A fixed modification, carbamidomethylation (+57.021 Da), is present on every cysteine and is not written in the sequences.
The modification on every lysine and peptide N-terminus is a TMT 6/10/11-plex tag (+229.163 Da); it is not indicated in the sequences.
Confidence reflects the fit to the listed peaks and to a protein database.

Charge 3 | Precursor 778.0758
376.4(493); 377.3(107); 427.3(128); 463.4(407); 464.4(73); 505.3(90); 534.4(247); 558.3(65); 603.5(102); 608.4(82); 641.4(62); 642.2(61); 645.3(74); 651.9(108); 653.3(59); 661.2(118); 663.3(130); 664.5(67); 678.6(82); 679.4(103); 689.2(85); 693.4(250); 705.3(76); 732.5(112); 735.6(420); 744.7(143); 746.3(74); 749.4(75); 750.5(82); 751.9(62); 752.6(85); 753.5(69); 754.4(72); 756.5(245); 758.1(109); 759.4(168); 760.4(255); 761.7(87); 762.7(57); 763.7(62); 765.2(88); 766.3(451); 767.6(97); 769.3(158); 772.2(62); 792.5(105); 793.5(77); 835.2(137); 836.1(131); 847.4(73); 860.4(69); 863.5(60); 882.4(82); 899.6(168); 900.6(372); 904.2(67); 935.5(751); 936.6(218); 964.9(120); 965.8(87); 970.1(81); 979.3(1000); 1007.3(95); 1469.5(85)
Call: M[Oxidation]LLEQFSFDIAEEASK
Est. probability: 99%
Molecular formula: C99[13C]8H168N20[15N]2O33S
Calculated mass: 2331.2074 Da
Error: -0.8 ppm
Intensity explained: 41%
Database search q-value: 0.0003
From protein: Disintegrin and metalloproteinase domain-containing protein 17 (ADAM17, P78536)
Species: Homo sapiens
Stretches of unproven order: M1-L3, Q5-I10
Annotation: y1 376.4, y2 463.4, y2 isotope 464.4, y3 534.4, b3 603.5, y4-H2O 645.3, y10++ or y4 663.3, b4 732.5, b10++ 735.6, p-H2O+++ 772.2, y5 792.5, y6 863.5, b14++ 935.5, b15++ 979.3

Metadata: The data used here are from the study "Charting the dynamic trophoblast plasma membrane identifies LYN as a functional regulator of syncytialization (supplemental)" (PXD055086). The analysed material came from Homo sapiens. Sample details: extract: streptavidin enrichment of proximity-biotinylated plasma membrane proteins. The protease here was trypsin. Measured on Orbitrap Fusion Lumos (CID). Fragments were measured at unit resolution, so match them within 0.5 m/z.